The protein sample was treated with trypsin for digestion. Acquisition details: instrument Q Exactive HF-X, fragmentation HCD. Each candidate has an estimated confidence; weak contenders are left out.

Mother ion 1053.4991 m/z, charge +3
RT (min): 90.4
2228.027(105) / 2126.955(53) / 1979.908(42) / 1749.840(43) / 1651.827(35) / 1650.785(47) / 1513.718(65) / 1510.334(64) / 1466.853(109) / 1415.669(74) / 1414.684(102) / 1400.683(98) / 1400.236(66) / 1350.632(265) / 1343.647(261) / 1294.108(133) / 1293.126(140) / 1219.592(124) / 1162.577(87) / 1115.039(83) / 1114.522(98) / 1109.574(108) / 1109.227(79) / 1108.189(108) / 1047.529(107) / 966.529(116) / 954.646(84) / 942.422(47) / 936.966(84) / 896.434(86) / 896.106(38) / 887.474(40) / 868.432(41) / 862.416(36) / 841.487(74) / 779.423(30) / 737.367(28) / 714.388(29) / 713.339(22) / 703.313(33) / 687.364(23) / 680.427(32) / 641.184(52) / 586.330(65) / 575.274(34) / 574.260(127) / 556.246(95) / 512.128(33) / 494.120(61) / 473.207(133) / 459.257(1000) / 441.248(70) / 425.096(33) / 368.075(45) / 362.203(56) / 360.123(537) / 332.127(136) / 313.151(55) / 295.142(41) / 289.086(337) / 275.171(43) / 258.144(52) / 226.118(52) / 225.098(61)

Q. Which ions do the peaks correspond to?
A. 275.17: y2; 362.20: y3; 459.26: y4; 687.36: y6; 868.43: y14 2+; 936.97: y15 2+; 1219.59: y20 2+; 1343.65: y22 2+; 289.09: b2; 360.12: b3; 473.21: b4; 1350.63: b22 2+; 258.14: y2-NH3; 441.25: y4-H2O; 556.25: b5-H2O; 703.31: b6-H2O; 332.13: a3; 295.14: PSQ-H2O internal; 313.15: PSQ internal

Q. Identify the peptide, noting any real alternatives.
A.
1. (ac)-MDALTFDDVHVHFTREEWSLLDPSQK	high, 99%

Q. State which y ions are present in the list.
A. y2, y3, y4, y6, y14, y15, y20 and y22.